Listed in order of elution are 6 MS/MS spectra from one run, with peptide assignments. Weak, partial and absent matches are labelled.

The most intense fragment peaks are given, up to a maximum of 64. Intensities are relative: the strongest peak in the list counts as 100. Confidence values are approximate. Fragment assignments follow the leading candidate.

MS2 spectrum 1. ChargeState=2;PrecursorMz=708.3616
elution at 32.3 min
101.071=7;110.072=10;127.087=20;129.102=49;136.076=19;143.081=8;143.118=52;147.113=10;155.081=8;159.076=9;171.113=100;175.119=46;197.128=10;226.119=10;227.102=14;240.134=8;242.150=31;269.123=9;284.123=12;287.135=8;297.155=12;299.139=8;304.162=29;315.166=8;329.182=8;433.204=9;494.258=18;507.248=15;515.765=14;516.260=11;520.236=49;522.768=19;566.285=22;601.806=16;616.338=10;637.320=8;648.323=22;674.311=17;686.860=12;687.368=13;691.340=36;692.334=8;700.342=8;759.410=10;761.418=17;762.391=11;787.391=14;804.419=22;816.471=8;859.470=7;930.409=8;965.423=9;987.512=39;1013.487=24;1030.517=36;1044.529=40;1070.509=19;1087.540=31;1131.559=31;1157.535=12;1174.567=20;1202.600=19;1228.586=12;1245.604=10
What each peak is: 175.119 y1+ +R; 304.162 y2+ +E; 433.204 y3+ +E; 520.236 y4+ +S; 691.340 y5+ +K(+43.01); 804.419 y6+ +L; 1030.517 y8+ +PE; 515.765 y8++; 1087.540 y9+ +G; 1174.567 y10+ +S; 1245.604 y11+ +A; 171.113 b2+ +VA; 242.150 b3+ +A; 329.182 b4+ +S; 287.135 y2-NH3+; 674.311 y5-NH3+; 787.391 y6-NH3+; 1013.487 y8-NH3+; 507.248 y8-NH3++; 1070.509 y9-NH3+; 1157.535 y10-NH3+; 1228.586 y11-NH3+; 143.118 a2+; 127.087 int. GP-CO; 143.081 int. AA; 155.081 int. GP; 159.076 int. AS; 227.102 int. PE; 284.123 int. GPE
Assignment: VAASGPELK(+43.01)SEER
Probability: 90%

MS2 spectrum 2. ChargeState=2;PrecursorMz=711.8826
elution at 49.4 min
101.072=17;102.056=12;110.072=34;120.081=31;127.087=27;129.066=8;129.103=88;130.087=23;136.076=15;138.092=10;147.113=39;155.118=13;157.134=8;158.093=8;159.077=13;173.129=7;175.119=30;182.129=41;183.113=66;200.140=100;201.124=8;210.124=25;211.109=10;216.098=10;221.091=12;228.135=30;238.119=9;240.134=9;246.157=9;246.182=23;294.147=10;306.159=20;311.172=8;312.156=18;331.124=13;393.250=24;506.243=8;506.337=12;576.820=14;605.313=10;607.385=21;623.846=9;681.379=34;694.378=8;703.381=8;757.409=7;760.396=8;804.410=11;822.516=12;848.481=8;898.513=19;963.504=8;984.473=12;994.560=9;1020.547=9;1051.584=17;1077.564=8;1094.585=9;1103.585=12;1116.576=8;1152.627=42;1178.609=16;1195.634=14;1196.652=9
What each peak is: -
Assignment: unidentified

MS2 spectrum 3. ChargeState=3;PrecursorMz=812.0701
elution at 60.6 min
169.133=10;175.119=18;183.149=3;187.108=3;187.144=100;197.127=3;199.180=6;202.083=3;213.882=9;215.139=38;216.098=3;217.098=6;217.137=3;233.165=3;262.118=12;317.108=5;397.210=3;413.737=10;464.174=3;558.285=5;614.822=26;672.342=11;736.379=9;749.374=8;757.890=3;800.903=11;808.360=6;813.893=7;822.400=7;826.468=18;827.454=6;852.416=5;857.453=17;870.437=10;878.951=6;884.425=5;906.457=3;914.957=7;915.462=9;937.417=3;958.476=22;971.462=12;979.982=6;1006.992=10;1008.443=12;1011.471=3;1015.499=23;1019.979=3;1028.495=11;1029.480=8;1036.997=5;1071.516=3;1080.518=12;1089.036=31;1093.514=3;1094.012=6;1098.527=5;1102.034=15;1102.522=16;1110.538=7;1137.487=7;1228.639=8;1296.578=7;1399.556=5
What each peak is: 175.119 y1+ +R; 826.468 y7+; 413.737 y7++; 558.285 y10++ +SSD; 1228.639 y11+ +I; 614.822 y11++; 672.342 y12++ +D; 757.890 y13++ +K(+43.01); 822.400 y14++ +E; 878.951 y15++ +I; 979.982 y17++ +SD; 1036.997 y18++ +N; 1110.538 y19++ +F; 215.139 b2+ +TL; 1098.527 y10-NH3+; 749.374 y13-NH3++; 813.893 y14-NH3++; 870.437 y15-NH3++; 971.462 y17-NH3++; 1028.495 y18-NH3++; 1102.034 y19-NH3++; 197.127 b2-H2O+; 187.144 a2+; 202.083 int. NS; 262.118 int. FN; 317.108 int. NSD
Assignment: TLFNSDIEK(+43.01)DISSDTSGHLRR
Probability: 50%
Other candidates: (+43.01)-TLFNSDIEKDISSDTSGHLRR, probability 5%; anything else, probability 45%
The doubt is over which residue is modified.

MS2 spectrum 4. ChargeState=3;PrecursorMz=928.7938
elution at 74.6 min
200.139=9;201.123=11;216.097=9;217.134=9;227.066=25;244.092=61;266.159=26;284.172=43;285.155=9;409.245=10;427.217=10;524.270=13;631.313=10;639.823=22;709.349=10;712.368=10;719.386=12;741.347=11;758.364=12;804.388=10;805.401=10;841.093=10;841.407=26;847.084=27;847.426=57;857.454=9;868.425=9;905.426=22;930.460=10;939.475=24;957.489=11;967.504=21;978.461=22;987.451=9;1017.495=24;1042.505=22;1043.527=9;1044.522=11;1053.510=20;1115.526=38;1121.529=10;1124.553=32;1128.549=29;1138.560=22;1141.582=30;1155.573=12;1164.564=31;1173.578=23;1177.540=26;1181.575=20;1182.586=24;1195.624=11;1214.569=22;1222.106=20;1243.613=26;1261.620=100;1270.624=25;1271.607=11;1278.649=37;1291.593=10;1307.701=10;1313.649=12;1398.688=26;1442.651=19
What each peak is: 284.172 y2+ +HK; 741.347 y6+; 1017.495 y8+ +YL; 1164.564 y9+ +F; 1261.620 y10+ +P; 631.313 y10++; 1398.688 y11+ +H; 1173.578 y20++; 1222.106 y21++ +P; 1270.624 y22++ +P; 244.092 b2+ +DQ; 1128.549 b20++; 266.159 y2-H2O+; 1243.613 y10-H2O+; 227.066 b2-NH3+; 216.097 a2+; 409.245 int. PPTL; 427.217 int. PTLD; 524.270 int. PPTLD
Assignment: DQPPTLDAN(+0.98)LYGVHPFYLNVEDHK with an M+1 precursor
Probability: 75%
Other candidates: DQPPTLDANLYGVHPFYLNVEDHK with an M+2 precursor, probability 10%
A deamidated peptide is hard to tell from a heavier isotope of the unmodified one.

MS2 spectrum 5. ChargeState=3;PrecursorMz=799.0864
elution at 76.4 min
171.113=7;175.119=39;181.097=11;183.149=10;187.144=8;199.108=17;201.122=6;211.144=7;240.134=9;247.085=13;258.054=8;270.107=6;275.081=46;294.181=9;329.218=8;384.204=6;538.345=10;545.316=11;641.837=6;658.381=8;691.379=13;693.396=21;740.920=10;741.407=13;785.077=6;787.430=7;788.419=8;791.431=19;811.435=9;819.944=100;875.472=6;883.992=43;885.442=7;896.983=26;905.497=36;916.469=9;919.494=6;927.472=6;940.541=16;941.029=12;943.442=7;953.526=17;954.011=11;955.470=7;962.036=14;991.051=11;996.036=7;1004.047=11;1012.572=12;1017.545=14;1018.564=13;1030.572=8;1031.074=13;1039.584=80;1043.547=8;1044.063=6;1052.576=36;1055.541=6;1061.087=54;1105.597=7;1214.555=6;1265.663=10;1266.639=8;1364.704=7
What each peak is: 175.119 y1+ +R; 641.837 y10++; 691.379 y11++ +V; 740.920 y12++ +V; 791.431 y13++ +T; 819.944 y14++ +G; 905.497 y15++ +K(+43.01); 962.036 y16++ +I; 1012.572 y17++ +T; 1061.087 y18++ +P; 275.081 b2+ +NC(+57.02); 1265.663 y10-NH3+; 1364.704 y11-NH3+; 811.435 y14-NH3++; 896.983 y15-NH3++; 953.526 y16-NH3++; 1004.047 y17-NH3++; 1052.576 y18-NH3++; 258.054 b2-NH3+; 247.085 a2+; 171.113 int. PT-CO; 181.097 int. PT-H2O; 183.149 int. PI-CO; 199.108 int. PT; 201.122 int. TV; 211.144 int. PI
Assignment: NC(+57.02)PTIK(+43.01)GTVVC(+57.02)SPIALFYRR
Probability: 90%

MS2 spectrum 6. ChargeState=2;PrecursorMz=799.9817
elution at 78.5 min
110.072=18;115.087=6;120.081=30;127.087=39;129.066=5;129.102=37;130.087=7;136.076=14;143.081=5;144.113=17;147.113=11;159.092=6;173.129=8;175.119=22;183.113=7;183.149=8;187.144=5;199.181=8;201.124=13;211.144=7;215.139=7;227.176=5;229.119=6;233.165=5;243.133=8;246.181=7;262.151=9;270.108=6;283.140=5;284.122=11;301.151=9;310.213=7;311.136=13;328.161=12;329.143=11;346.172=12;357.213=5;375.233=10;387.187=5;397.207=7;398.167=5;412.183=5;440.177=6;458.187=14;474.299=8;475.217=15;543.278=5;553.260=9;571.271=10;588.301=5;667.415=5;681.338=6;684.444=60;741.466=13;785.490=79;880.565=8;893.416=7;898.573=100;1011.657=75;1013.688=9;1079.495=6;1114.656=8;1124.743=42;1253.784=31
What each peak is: 175.119 y1+ +R; 262.151 y2+ +S; 375.233 y3+ +I; 474.299 y4+ +V; 684.444 y6+ +PI; 785.490 y7+ +T; 898.573 y8+ +L; 1011.657 y9+ +L; 1124.743 y10+ +L; 1253.784 y11+ +E; 346.172 b3+ +SSK(+43.01); 475.217 b4+ +E; 588.301 b5+ +L; 667.415 y6-NH3+; 880.565 y8-H2O+; 328.161 b3-H2O+; 329.143 b3-NH3+; 458.187 b4-NH3+; 571.271 b5-NH3+; 173.129 int. IS-CO; 183.113 int. IS-H2O; 183.149 int. PI-CO; 187.144 int. LT-CO; 199.181 int. LL-CO; 201.124 int. IS; 211.144 int. PI; 215.139 int. LT; 227.176 int. LL; 243.133 int. EL; 283.140 int. K(+43.01)E-H2O; 301.151 int. K(+43.01)E; 310.213 int. PIV
Assignment: SSK(+43.01)ELLLTPIVISR
Probability: 85%
Other candidates: (+43.01)-SSKELLLTPIVISR, probability 5%
The doubt is over which residue is modified.

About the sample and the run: In terms of species, the sample is from Dreissena polymorpha. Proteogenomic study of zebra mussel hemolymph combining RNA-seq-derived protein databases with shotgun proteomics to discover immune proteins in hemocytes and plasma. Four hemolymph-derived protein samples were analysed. Protease for the digest: trypsin. Mass spectrometer: Q Exactive.